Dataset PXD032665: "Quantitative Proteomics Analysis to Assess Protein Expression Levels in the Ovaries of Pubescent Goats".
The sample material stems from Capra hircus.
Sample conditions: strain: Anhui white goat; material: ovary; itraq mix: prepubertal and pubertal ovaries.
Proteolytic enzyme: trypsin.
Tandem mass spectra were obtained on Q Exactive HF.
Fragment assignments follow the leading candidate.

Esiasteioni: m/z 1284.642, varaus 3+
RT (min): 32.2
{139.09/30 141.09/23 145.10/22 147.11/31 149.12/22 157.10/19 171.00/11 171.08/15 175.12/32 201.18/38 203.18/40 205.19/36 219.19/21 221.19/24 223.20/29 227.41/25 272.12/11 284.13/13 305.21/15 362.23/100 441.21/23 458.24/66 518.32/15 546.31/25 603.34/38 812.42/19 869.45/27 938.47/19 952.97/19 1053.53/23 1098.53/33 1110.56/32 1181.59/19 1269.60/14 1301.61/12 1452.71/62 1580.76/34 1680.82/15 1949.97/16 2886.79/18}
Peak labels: no assignments
ID: no peptide assigned
Precursor neutral mass: 3850.904 Da